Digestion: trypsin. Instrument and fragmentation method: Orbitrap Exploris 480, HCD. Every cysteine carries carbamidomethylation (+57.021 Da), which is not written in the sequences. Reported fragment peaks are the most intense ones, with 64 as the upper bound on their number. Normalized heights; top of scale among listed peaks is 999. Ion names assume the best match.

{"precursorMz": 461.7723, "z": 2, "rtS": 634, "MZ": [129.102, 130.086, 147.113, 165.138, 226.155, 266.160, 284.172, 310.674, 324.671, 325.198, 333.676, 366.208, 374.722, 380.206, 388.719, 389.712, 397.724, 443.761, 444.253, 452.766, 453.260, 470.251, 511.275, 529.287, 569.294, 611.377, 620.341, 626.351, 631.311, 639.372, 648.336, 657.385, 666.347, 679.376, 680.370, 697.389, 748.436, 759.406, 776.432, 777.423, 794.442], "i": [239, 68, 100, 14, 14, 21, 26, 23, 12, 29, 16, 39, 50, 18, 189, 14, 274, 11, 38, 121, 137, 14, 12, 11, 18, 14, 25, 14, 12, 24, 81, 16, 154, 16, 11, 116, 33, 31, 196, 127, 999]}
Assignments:
147.113,y1 +K
284.172,y2 +H
470.251,y3 +W
626.351,y4 +R
697.389,y5 +A
794.442,y6 +P
397.724,y6^2
226.155,b2 +KP
639.372,b5 +ARW
776.432,b6 +H
388.719,b6^2
129.102,y1-H2O
130.086,y1-NH3
266.160,y2-H2O
759.406,b6-NH3
380.206,b6-NH3^2
611.377,a5
748.436,a6
452.766,parent-H2O^2
453.260,parent-NH3^2
325.198,internal PAR
511.275,internal PARW
648.336,internal PARWH
Best match: KPARWHK
Estimated confidence: 0.99
Next best: none
Modified residues: none
Formula: C43H67N15O8
Intensity explained: 82%
Backbone bonds with an ion: 6 of 6
Measured neutral mass: 921.530 Da
Order taken from the database: none